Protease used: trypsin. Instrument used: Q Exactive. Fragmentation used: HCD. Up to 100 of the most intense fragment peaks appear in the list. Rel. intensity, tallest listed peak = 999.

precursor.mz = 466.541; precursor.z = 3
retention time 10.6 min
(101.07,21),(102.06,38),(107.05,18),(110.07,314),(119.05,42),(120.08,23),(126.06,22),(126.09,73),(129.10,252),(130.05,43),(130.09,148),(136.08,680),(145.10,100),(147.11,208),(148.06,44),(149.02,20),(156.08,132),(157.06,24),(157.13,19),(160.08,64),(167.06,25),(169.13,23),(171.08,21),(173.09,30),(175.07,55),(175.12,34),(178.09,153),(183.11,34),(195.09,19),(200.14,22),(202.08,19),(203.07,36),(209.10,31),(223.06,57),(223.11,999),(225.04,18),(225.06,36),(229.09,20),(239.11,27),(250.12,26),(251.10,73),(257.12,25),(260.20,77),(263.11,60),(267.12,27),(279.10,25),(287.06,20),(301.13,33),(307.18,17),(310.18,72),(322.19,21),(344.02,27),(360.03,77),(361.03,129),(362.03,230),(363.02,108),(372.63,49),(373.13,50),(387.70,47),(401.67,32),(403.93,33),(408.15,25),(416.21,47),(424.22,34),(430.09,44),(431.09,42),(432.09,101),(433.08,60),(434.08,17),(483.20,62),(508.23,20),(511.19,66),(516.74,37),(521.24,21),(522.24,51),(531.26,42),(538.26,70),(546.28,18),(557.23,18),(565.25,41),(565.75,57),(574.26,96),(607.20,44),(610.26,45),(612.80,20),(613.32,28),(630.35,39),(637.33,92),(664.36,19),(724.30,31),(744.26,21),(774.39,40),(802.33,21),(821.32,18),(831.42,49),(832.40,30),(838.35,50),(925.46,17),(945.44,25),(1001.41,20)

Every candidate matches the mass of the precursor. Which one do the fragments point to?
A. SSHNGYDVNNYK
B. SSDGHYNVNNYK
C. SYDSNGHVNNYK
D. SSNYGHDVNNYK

Candidate C. Matched fragment ions of the b and y series: 7 for A, 6 for B, 13 for C and 6 for D.

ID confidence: secure, 99%
Labelled peaks: a(2) = 223.11, Y immonium = 136.08, H immonium = 110.07, y(1)-H2O = 129.10, y(1) = 147.11, y(1)-NH3 = 130.09, y(10)^2 = 574.26, y(5) = 637.33, b(2) = 251.10, y(2) = 310.18, y(4) = 538.26, y(10)-NH3^2 = 565.75, int. DS-CO = 175.07, y(7) = 831.42, b(7)-NH3^2 = 372.63, y(7)^2 = 416.21, y(6)^2 = 387.70, b(6)-NH3 = 607.20, y(10)-H2O^2 = 565.25, y(6) = 774.39, y(9)^2 = 516.74, int. DS = 203.07, y(3) = 424.22, y(8) = 945.44, int. YD = 279.10, b(7)-NH3 = 744.26, y(4)-NH3 = 521.24, y(9)-NH3^2 = 508.23, int. NN = 229.09, int. SN = 202.08, int. GH = 195.09